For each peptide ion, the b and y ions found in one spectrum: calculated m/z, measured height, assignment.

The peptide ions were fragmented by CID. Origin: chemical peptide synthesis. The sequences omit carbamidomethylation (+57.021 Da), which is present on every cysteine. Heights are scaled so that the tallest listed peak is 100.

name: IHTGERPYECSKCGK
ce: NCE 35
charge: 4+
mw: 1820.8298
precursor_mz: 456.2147
mass_to_charge: [147.113, 182.586, 204.134, 205.113, 246.634, 247.112, 251.150, 269.635, 290.127, 290.150, 344.481, 347.685, 352.198, 364.165, 370.165, 376.832, 396.212, 409.219, 434.686, 477.743, 486.898, 490.887, 492.260, 516.218, 538.262, 542.265, 564.744, 570.256, 579.292, 622.280, 642.795, 665.796, 694.363, 729.843, 735.827, 739.323, 786.351, 791.416, 868.365, 1031.428]
RelativeIntensity: [0.8, 0.2, 1.3, 3.5, 0.5, 0.5, 58.2, 0.7, 5.0, 5.0, 0.2, 4.3, 5.0, 6.2, 17.8, 0.9, 0.2, 1.2, 1.6, 2.9, 0.9, 27.1, 3.6, 2.4, 3.1, 10.3, 100.0, 53.5, 5.3, 1.7, 3.2, 1.7, 0.2, 0.5, 7.6, 2.8, 2.8, 4.0, 0.1, 0.2]
assignment: ["y1", "y3²⁺", "y2", "b4²⁺", "y4²⁺", "y6³⁺", "b2", "b5²⁺", "y7³⁺", "y5²⁺", "y8³⁺", "b6²⁺", "b3", "y3", "y6²⁺", "y9³⁺", "b7²⁺", "b4", "y7²⁺", "b8²⁺", "b12³⁺", "y12³⁺", "y4", "y8²⁺", "b5", "b9²⁺", "y9²⁺", "y14³⁺", "y5", "b10²⁺", "y10²⁺", "b11²⁺", "b6", "b12²⁺", "y12²⁺", "y6", "y13²⁺", "b7", "y7", "y8"]

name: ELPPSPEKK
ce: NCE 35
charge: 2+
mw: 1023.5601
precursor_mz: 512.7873
mass_to_charge: [147.113, 243.134, 251.155, 275.208, 294.671, 340.187, 343.198, 391.724, 404.250, 437.239, 439.735, 448.266, 501.303, 524.271, 588.335, 621.324, 685.388, 750.367, 782.441, 878.462, 895.525]
RelativeIntensity: [0.4, 4.7, 0.1, 7.9, 0.1, 0.4, 0.5, 100.0, 0.1, 0.1, 0.2, 8.1, 1.2, 0.2, 0.7, 0.2, 6.3, 4.4, 24.3, 0.7, 0.1]
assignment: ["y1", "b2", "y4²⁺", "y2", "y5²⁺", "b3", "y6²⁺", "y7²⁺", "y3", "b4", "b8²⁺", "y8²⁺", "y4", "b5", "y5", "b6", "y6", "b7", "y7", "b8", "y8"]

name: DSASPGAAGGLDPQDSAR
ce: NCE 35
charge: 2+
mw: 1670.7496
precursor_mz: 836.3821
mass_to_charge: [246.156, 274.103, 333.188, 361.135, 448.215, 458.188, 508.244, 515.210, 576.274, 579.281, 586.247, 607.792, 656.318, 657.284, 673.326, 699.834, 714.305, 735.353, 771.327, 778.869, 788.353, 884.411, 901.437, 958.459, 999.438, 1015.480, 1086.517, 1096.491, 1157.555, 1214.576, 1224.549, 1311.629, 1339.576, 1398.661, 1426.608, 1497.645]
RelativeIntensity: [0.4, 0.7, 3.7, 3.7, 2.0, 1.6, 0.1, 0.9, 0.9, 1.6, 7.1, 0.5, 100.0, 57.5, 36.9, 32.1, 5.2, 6.3, 3.4, 3.0, 26.2, 13.5, 4.9, 10.2, 15.6, 38.5, 26.3, 0.3, 3.9, 3.4, 1.7, 21.8, 2.7, 1.0, 0.5, 2.4]
assignment: ["y2", "b3", "y3", "b4", "y4", "b5", "y10²⁺", "b6", "y5", "y12²⁺", "b7", "y13²⁺", "y14²⁺", "b8", "y6", "y15²⁺", "b9", "y16²⁺", "b10", "y17²⁺", "y7", "b11", "y8", "y9", "b12", "y10", "y11", "b13", "y12", "y13", "b14", "y14", "b15", "y15", "b16", "b17"]

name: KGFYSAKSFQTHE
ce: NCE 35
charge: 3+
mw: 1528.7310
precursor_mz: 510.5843
mass_to_charge: [148.060, 167.100, 186.124, 248.631, 257.616, 285.119, 292.147, 327.666, 331.151, 333.192, 374.667, 386.167, 391.713, 435.229, 438.714, 474.233, 496.255, 508.764, 514.226, 517.749, 572.793, 583.287, 599.280, 623.317, 654.325, 661.294, 672.815, 691.846, 701.325, 748.326, 782.420, 869.452, 876.421, 947.458, 1016.520, 1034.490, 1144.579, 1197.553, 1245.626]
RelativeIntensity: [2.0, 0.1, 0.3, 0.3, 0.4, 3.5, 0.2, 0.2, 0.7, 0.6, 2.2, 3.7, 0.7, 1.6, 2.6, 2.0, 8.3, 0.1, 1.7, 1.6, 1.3, 1.5, 3.3, 1.6, 6.9, 7.4, 5.4, 26.6, 100.0, 13.2, 4.7, 0.3, 1.4, 0.6, 0.7, 0.6, 0.1, 0.1, 0.1]
assignment: ["y1", "b3²⁺", "b2", "b4²⁺", "y4²⁺", "y2", "b5²⁺", "b6²⁺", "y5²⁺", "b3", "y6²⁺", "y3", "b7²⁺", "b8²⁺", "y7²⁺", "y8²⁺", "b4", "b9²⁺", "y4", "y9²⁺", "b10²⁺", "b5", "y10²⁺", "b11²⁺", "b6", "y5", "y11²⁺", "b12²⁺", "y12²⁺", "y6", "b7", "b8", "y7", "y8", "b9", "y9", "b10", "y10", "b11"]

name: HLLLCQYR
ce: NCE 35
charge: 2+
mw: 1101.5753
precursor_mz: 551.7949
mass_to_charge: [175.119, 251.150, 313.639, 319.178, 338.182, 364.234, 370.181, 383.207, 426.723, 464.739, 466.241, 477.318, 483.266, 626.271, 637.349, 739.356, 765.408, 852.440, 928.471, 965.524]
RelativeIntensity: [0.7, 40.4, 0.1, 0.1, 1.5, 8.4, 0.4, 0.1, 0.2, 0.1, 1.7, 6.5, 2.2, 14.5, 1.5, 28.9, 1.6, 100.0, 2.2, 18.3]
assignment: ["y1", "b2", "y4²⁺", "b5²⁺", "y2", "b3", "y5²⁺", "b6²⁺", "y6²⁺", "b7²⁺", "y3", "b4", "y7²⁺", "y4", "b5", "y5", "b6", "y6", "b7", "y7"]

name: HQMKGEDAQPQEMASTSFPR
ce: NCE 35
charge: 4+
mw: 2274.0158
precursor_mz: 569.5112
mass_to_charge: [175.119, 199.086, 263.134, 266.125, 272.172, 276.122, 304.164, 342.487, 347.680, 356.166, 374.838, 383.198, 397.165, 417.524, 419.240, 448.718, 449.198, 460.538, 504.219, 506.272, 513.227, 513.240, 525.260, 527.898, 556.908, 577.269, 582.282, 590.591, 607.320, 619.602, 625.783, 625.795, 668.624, 670.640, 689.825, 690.304, 694.352, 700.975, 711.324, 713.326, 725.343, 755.824, 765.389, 782.857, 791.343, 826.351, 834.859, 847.378, 875.889, 885.383, 896.429, 897.388, 928.899, 1002.433, 1005.456, 1025.447, 1025.472, 1069.486, 1153.531]
RelativeIntensity: [2.9, 2.7, 1.0, 1.0, 10.8, 4.3, 3.3, 2.8, 8.0, 2.7, 3.1, 6.8, 3.9, 13.0, 33.3, 8.4, 8.4, 56.1, 38.6, 43.2, 44.6, 44.6, 5.0, 100.0, 51.3, 1.9, 3.4, 2.6, 28.5, 5.2, 18.4, 18.4, 7.8, 4.6, 4.1, 70.8, 33.3, 2.5, 18.7, 1.9, 6.0, 38.3, 17.0, 7.7, 29.2, 5.4, 8.8, 0.2, 1.2, 1.4, 5.7, 2.2, 1.8, 0.6, 0.3, 2.0, 2.0, 0.1, 0.2]
assignment: ["y1", "b3²⁺", "b4²⁺", "b2", "y2", "b7³⁺", "y5²⁺", "b9³⁺", "y6²⁺", "b6²⁺", "b10³⁺", "y7²⁺", "b3", "b11³⁺", "y3", "y8²⁺", "b8²⁺", "b12³⁺", "b13³⁺", "y4", "b9²⁺", "y9²⁺", "b4", "b14³⁺", "b15³⁺", "y10²⁺", "b5", "b16³⁺", "y5", "b17³⁺", "b11²⁺", "y11²⁺", "b18³⁺", "y18³⁺", "y12²⁺", "b12²⁺", "y6", "b19³⁺", "b6", "y19³⁺", "y13²⁺", "b13²⁺", "y7", "y14²⁺", "b14²⁺", "b7", "b15²⁺", "y15²⁺", "y16²⁺", "b16²⁺", "y8", "b8", "b17²⁺", "b18²⁺", "y18²⁺", "b9", "y9", "y19²⁺", "y10"]

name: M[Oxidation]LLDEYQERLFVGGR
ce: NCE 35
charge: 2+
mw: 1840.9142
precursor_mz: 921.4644
mass_to_charge: [261.127, 289.162, 374.211, 388.230, 402.746, 467.267, 489.238, 531.296, 535.299, 612.828, 618.280, 648.383, 654.319, 677.349, 727.853, 734.863, 781.344, 791.405, 804.484, 805.898, 834.409, 909.402, 933.526, 1038.445, 1061.585, 1194.546, 1224.648, 1307.630, 1353.691, 1454.698, 1468.718, 1553.767, 1610.788, 1667.810]
RelativeIntensity: [0.3, 3.8, 2.5, 2.2, 3.1, 0.7, 1.4, 1.8, 5.2, 20.1, 2.3, 7.8, 1.8, 100.0, 1.7, 3.8, 2.6, 4.9, 11.0, 6.5, 3.8, 3.1, 1.1, 4.1, 1.2, 2.5, 1.8, 1.7, 1.9, 1.4, 0.2, 1.1, 0.5, 2.4]
assignment: ["b2", "y3", "b3", "y4", "y7²⁺", "y8²⁺", "b4", "y9²⁺", "y5", "y10²⁺", "b5", "y6", "b10²⁺", "y11²⁺", "b11²⁺", "y12²⁺", "b6", "y13²⁺", "y7", "b13²⁺", "b14²⁺", "b7", "y8", "b8", "y9", "b9", "y10", "b10", "y11", "b11", "y12", "b12", "b13", "b14"]

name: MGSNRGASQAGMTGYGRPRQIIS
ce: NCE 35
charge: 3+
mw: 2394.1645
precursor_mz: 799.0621
mass_to_charge: [276.101, 302.137, 332.218, 357.219, 381.172, 390.144, 435.269, 445.201, 460.277, 463.780, 480.719, 509.230, 545.312, 546.245, 573.823, 574.750, 603.267, 616.378, 624.346, 625.274, 653.785, 674.304, 689.867, 713.430, 718.377, 735.317, 753.896, 761.336, 817.925, 841.878, 861.441, 869.532, 889.394, 890.404, 896.960, 925.471, 926.553, 960.432, 968.455, 1003.521, 1017.453, 1032.484, 1060.542, 1089.026, 1089.616, 1132.569, 1145.568, 1146.638, 1148.494, 1247.686, 1249.541, 1306.563, 1378.726, 1435.747, 1469.626, 1506.785, 1526.647, 1682.749]
RelativeIntensity: [0.9, 0.2, 0.5, 0.7, 1.6, 1.9, 2.2, 2.4, 1.3, 3.6, 1.8, 3.7, 2.2, 12.1, 3.4, 3.8, 3.9, 7.0, 4.9, 5.6, 4.4, 10.2, 5.6, 41.9, 18.4, 3.6, 7.1, 5.2, 8.0, 49.3, 28.8, 1.8, 10.7, 6.5, 15.0, 100.0, 29.6, 18.4, 12.3, 1.5, 15.3, 2.4, 1.2, 3.9, 6.5, 2.6, 0.9, 2.7, 8.9, 1.4, 3.6, 2.9, 0.4, 0.3, 1.1, 0.1, 1.0, 0.1]
assignment: ["b3", "b6²⁺", "y3", "y6²⁺", "b8²⁺", "b4", "y7²⁺", "b9²⁺", "y4", "y8²⁺", "b10²⁺", "b11²⁺", "y9²⁺", "b5", "y10²⁺", "b12²⁺", "b6", "y5", "y11²⁺", "b13²⁺", "b14²⁺", "b7", "y12²⁺", "y6", "y13²⁺", "b15²⁺", "y14²⁺", "b8", "y15²⁺", "b17²⁺", "y16²⁺", "y7", "b9", "b18²⁺", "y17²⁺", "y18²⁺", "y8", "b10", "b19²⁺", "y19²⁺", "b11", "b20²⁺", "y20²⁺", "b21²⁺", "y9", "y22²⁺", "b22²⁺", "y10", "b12", "y11", "b13", "b14", "y12", "y13", "b15", "y14", "b16", "b17"]

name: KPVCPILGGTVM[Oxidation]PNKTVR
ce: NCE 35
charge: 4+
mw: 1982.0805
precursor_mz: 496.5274
mass_to_charge: [163.115, 168.448, 175.119, 188.121, 206.462, 226.155, 243.131, 252.169, 274.187, 291.657, 309.190, 325.223, 348.199, 354.531, 373.538, 375.235, 392.545, 404.741, 430.240, 431.234, 433.252, 461.763, 480.768, 485.254, 500.285, 503.330, 512.286, 531.292, 536.958, 559.803, 561.821, 570.641, 582.307, 586.652, 588.314, 603.664, 617.373, 644.856, 695.391, 701.398, 714.426, 740.886, 808.475, 855.458, 861.461, 865.496, 879.474, 904.992, 922.518, 960.530, 1023.566]
RelativeIntensity: [0.1, 0.1, 1.1, 0.1, 0.3, 9.9, 1.5, 0.5, 0.5, 2.9, 0.4, 1.7, 29.4, 1.6, 2.3, 1.5, 5.8, 36.3, 27.0, 4.0, 9.9, 4.3, 9.9, 17.3, 0.1, 1.3, 2.9, 4.8, 1.3, 21.9, 2.5, 2.1, 2.7, 2.8, 100.0, 3.1, 1.3, 72.1, 17.7, 0.9, 0.5, 0.3, 6.1, 0.2, 0.4, 0.9, 0.3, 0.1, 0.1, 0.1, 0.1]
assignment: ["b3²⁺", "y4³⁺", "y1", "y3²⁺", "y5³⁺", "b2", "b4²⁺", "y4²⁺", "y2", "b5²⁺", "y5²⁺", "b3", "b6²⁺", "y9³⁺", "y10³⁺", "y3", "y11³⁺", "b7²⁺", "y12³⁺", "y7²⁺", "b8²⁺", "b9²⁺", "y8²⁺", "b4", "y14³⁺", "y4", "b10²⁺", "y9²⁺", "b15³⁺", "y10²⁺", "b11²⁺", "b16³⁺", "b5", "y16³⁺", "y11²⁺", "b17³⁺", "y5", "y12²⁺", "b6", "y13²⁺", "y6", "b14²⁺", "b7", "b16²⁺", "y7", "b8", "y16²⁺", "b17²⁺", "b9", "y8", "b10"]

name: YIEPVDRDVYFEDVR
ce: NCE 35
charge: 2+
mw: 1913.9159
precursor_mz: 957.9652
mass_to_charge: [274.187, 277.155, 389.214, 406.197, 464.232, 599.796, 602.318, 665.325, 699.340, 717.345, 755.370, 763.862, 819.892, 828.389, 873.446, 876.434, 927.457, 988.473, 1042.484, 1087.542, 1198.585, 1250.605, 1313.612, 1397.674, 1526.716, 1641.743, 1740.812]
RelativeIntensity: [21.6, 0.4, 3.9, 1.7, 0.5, 20.4, 1.9, 4.1, 0.4, 3.9, 47.8, 0.4, 3.0, 7.5, 2.7, 3.6, 28.6, 18.2, 7.8, 2.9, 9.5, 1.8, 0.6, 4.2, 6.6, 100.0, 3.6]
assignment: ["y2", "b2", "y3", "b3", "y7²⁺", "y9²⁺", "b5", "y5", "b11²⁺", "b6", "y12²⁺", "b12²⁺", "y13²⁺", "y6", "b7", "y14²⁺", "y7", "b8", "y8", "b9", "y9", "b10", "y10", "b11", "b12", "b13", "b14"]

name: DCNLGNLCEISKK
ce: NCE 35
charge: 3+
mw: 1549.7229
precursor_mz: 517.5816
mass_to_charge: [147.113, 238.166, 275.208, 276.065, 302.687, 362.240, 382.702, 390.108, 439.244, 475.324, 496.266, 503.192, 524.776, 560.213, 581.318, 604.366, 638.340, 674.256, 702.816, 718.355, 764.397, 787.340, 877.481, 947.371, 991.524, 1048.546, 1076.414, 1161.630, 1189.498, 1276.530]
RelativeIntensity: [0.1, 0.2, 1.1, 12.5, 0.6, 1.6, 1.4, 3.7, 3.6, 6.9, 5.6, 5.6, 15.8, 0.2, 24.2, 2.1, 100.0, 1.0, 1.6, 1.9, 2.8, 0.3, 0.8, 0.1, 0.2, 0.8, 0.1, 0.1, 0.1, 0.1]
assignment: ["y1", "y4²⁺", "y2", "b2", "y5²⁺", "y3", "y6²⁺", "b3", "y7²⁺", "y4", "y8²⁺", "b4", "y9²⁺", "b5", "y10²⁺", "y5", "y11²⁺", "b6", "b12²⁺", "y12²⁺", "y6", "b7", "y7", "b8", "y8", "y9", "b9", "y10", "b10", "b11"]

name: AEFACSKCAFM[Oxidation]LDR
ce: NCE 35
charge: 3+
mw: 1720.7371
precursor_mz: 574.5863
mass_to_charge: [175.119, 201.087, 202.119, 275.636, 290.146, 348.155, 349.171, 384.689, 397.679, 403.230, 419.193, 464.704, 477.694, 513.213, 528.752, 550.265, 579.223, 586.747, 652.283, 660.265, 666.255, 687.802, 697.334, 716.807, 761.336, 768.371, 774.320, 794.350, 825.857, 928.402, 954.381, 1025.418, 1172.486, 1303.559]
RelativeIntensity: [0.6, 9.4, 1.0, 0.9, 1.9, 5.9, 4.3, 1.0, 1.8, 5.5, 4.2, 3.4, 2.5, 6.0, 3.2, 8.4, 0.5, 1.8, 26.7, 3.1, 1.6, 26.2, 7.9, 1.6, 100.0, 3.3, 2.7, 1.5, 1.3, 4.4, 0.7, 1.9, 0.5, 0.1]
assignment: ["y1", "b2", "y3²⁺", "y4²⁺", "y2", "b3", "y5²⁺", "y6²⁺", "b7²⁺", "y3", "b4", "y7²⁺", "b8²⁺", "b9²⁺", "y8²⁺", "y4", "b5", "b10²⁺", "y10²⁺", "b11²⁺", "b6", "y11²⁺", "y5", "b12²⁺", "y12²⁺", "y6", "b13²⁺", "b7", "y13²⁺", "y7", "b8", "b9", "b10", "y10"]

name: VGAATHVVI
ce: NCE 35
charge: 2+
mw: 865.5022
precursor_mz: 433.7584
mass_to_charge: [132.102, 157.097, 228.134, 231.170, 269.143, 299.171, 318.677, 330.239, 355.713, 368.211, 384.224, 400.219, 467.298, 537.278, 568.345, 636.346, 639.382, 710.420, 735.415, 767.441]
RelativeIntensity: [15.1, 8.6, 5.8, 11.0, 0.2, 5.0, 11.8, 1.2, 5.0, 79.5, 0.9, 1.4, 3.7, 5.4, 12.0, 39.1, 12.0, 18.3, 100.0, 16.7]
assignment: ["y1", "b2", "b3", "y2", "b6²⁺", "b4", "b7²⁺", "y3", "y7²⁺", "b8²⁺", "y8²⁺", "b5", "y4", "b6", "y5", "b7", "y6", "y7", "b8", "y8"]

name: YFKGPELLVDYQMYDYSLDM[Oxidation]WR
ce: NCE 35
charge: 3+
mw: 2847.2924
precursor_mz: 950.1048
mass_to_charge: [297.158, 311.139, 312.134, 361.198, 368.676, 412.192, 418.221, 439.234, 474.763, 496.255, 508.234, 524.297, 551.237, 581.811, 593.308, 623.261, 632.769, 663.342, 698.289, 722.351, 727.372, 736.345, 762.318, 792.892, 823.377, 835.435, 843.850, 874.424, 901.363, 986.440, 1007.440, 1013.469, 1047.587, 1056.985, 1063.982, 1101.467, 1113.527, 1128.503, 1162.614, 1177.029, 1205.540, 1264.530, 1269.588, 1325.678, 1343.122, 1395.571, 1453.736, 1523.629, 1584.777, 1686.693, 1747.840, 1801.720, 1900.788]
RelativeIntensity: [0.2, 2.5, 2.0, 17.7, 1.4, 4.5, 1.3, 7.2, 4.5, 4.7, 21.9, 4.4, 2.2, 3.6, 2.9, 57.3, 5.4, 6.8, 12.2, 15.1, 23.2, 47.2, 17.5, 24.6, 100.0, 44.0, 24.3, 20.6, 25.8, 58.6, 24.3, 29.2, 59.0, 12.3, 7.0, 74.0, 29.8, 6.2, 33.5, 5.2, 13.6, 73.9, 14.8, 23.7, 3.4, 39.0, 15.8, 11.2, 5.1, 2.4, 0.8, 9.6, 0.8]
assignment: ["b5²⁺", "b2", "y4²⁺", "y2", "y5²⁺", "y6²⁺", "b7²⁺", "b3", "b8²⁺", "b4", "y3", "b9²⁺", "y8²⁺", "b10²⁺", "b5", "y4", "y9²⁺", "b11²⁺", "y10²⁺", "b6", "b12²⁺", "y5", "y11²⁺", "b13²⁺", "y6", "b7", "y12²⁺", "b14²⁺", "y13²⁺", "y7", "y15²⁺", "b16²⁺", "b9", "b17²⁺", "y16²⁺", "y8", "b18²⁺", "y17²⁺", "b10", "y18²⁺", "y19²⁺", "y9", "y20²⁺", "b11", "y21²⁺", "y10", "b12", "y11", "b13", "y12", "b14", "y13", "y14"]